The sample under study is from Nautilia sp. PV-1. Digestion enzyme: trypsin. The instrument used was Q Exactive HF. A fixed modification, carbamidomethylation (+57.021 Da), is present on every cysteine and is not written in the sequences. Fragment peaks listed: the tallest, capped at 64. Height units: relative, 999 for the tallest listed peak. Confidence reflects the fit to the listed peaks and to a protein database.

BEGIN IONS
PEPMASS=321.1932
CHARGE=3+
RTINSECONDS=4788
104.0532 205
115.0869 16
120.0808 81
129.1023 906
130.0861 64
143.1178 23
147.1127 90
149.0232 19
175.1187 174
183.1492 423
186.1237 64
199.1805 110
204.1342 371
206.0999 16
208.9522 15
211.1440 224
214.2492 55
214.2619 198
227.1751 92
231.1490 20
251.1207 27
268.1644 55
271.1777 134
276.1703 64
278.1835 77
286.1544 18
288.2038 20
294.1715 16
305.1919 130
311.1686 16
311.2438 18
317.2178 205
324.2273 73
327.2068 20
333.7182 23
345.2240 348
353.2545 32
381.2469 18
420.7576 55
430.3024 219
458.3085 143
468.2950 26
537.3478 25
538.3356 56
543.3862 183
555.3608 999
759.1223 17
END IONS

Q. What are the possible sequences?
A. MFKPIGLR, probability 99%

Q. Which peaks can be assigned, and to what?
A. immonium M = 104.0532; immonium F = 120.0808; y1 = 175.1187; a2 = 251.1207; internal PIG = 268.1644; y2-NH3 = 271.1777; y5^2 = 278.1835; y2 = 288.2038; y6-NH3^2 = 333.7182; y3 = 345.2240; internal PIGL = 381.2469; y4 = 458.3085; y5-NH3 = 538.3356; y5 = 555.3608

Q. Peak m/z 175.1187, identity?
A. The ion at m/z 175.1187 is y1, corresponding to the last residue (R), charge 1+.

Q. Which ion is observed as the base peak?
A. Assignment for m/z 555.3608: y5, i.e. the last 5 residues (PIGLR), charge 1+.

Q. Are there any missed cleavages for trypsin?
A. None.